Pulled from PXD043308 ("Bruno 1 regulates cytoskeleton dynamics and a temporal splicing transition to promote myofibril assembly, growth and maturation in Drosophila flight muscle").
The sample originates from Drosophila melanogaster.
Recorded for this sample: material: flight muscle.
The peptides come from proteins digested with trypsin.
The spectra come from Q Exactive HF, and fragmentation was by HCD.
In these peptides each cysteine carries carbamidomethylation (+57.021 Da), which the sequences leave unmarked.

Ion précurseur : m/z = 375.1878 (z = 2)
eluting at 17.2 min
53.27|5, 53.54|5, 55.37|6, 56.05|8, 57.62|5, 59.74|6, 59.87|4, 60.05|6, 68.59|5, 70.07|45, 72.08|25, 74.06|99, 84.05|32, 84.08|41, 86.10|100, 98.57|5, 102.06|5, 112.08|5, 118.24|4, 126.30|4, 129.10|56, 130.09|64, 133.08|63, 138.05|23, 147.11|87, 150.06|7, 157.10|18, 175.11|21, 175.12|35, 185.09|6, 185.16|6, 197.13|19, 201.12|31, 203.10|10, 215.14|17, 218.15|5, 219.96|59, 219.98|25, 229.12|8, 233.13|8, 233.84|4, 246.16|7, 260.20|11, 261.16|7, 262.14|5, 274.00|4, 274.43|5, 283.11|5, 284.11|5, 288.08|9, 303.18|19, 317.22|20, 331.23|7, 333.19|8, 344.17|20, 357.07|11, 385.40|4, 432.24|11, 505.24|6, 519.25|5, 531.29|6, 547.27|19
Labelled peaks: y1 = 147.11; y2 = 260.20; y3 = 317.22; y4 = 432.24; y5 = 547.27; b2 = 203.10; y1-H2O = 129.10; y1-NH3 = 130.09; b2-H2O = 185.09; a1 = 74.06; a2 = 175.11; internal-DDG = 288.08; immonium K-NH3 = 84.08; immonium L/I = 86.10
Sequences that fit:
- TTDDGLK (confidence 95%)
Modifications: none
Share of listed intensity explained: 47%
Cleavages seen: 5 of 6
Protein match: Heterogeneous nuclear ribonucleoprotein 87F (Hrb87F, P48810)
Organism: Drosophila melanogaster